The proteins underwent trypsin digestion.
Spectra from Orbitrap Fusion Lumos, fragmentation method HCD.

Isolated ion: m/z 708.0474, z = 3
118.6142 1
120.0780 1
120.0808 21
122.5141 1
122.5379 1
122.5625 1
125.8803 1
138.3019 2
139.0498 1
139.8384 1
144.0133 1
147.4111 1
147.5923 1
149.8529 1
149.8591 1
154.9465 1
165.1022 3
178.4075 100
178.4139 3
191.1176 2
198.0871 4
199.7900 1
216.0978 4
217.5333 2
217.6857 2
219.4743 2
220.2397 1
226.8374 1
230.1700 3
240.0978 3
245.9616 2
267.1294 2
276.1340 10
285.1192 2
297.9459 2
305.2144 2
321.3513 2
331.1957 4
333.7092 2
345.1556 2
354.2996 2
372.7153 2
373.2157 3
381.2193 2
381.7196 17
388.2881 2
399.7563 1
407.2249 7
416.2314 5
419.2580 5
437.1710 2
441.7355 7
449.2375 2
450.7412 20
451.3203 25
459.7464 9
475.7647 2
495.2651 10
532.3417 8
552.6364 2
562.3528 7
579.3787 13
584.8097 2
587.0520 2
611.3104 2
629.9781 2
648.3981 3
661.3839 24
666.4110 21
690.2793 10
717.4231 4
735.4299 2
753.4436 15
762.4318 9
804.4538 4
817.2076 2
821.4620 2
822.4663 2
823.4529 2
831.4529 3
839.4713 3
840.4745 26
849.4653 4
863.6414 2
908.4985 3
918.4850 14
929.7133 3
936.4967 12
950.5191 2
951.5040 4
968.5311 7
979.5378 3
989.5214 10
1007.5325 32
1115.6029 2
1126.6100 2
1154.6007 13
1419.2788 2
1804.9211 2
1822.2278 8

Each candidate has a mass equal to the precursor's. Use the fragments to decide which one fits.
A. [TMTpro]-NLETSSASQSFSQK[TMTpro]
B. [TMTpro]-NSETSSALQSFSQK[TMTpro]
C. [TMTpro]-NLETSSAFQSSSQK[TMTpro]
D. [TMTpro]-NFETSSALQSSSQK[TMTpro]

[TMTpro]-NLETSSAFQSSSQK[TMTpro] (C).

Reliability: 0.99
Assignments:
451.32 y1+
579.38 y2+
666.41 y3+
333.71 y3++
753.44 y4+
840.47 y5+
968.53 y6+
1115.60 y7+
419.26 b1+
532.34 b2+
661.38 b3+
762.43 b4+
849.47 b5+
936.50 b6+
1007.53 b7+
1154.60 b8+
562.35 y2-NH3+
648.40 y3-H2O+
735.43 y4-H2O+
822.47 y5-H2O+
823.45 y5-NH3+
950.52 y6-H2O+
951.50 y6-NH3+
475.76 y6-H2O++
831.45 b5-H2O+
918.49 b6-H2O+
989.52 b7-H2O+
908.50 a6+
979.54 a7+
1126.61 a8+
198.09 internal QS-H2O
216.10 internal QS
276.13 internal FQ
120.08 immonium F
305.21 intact tag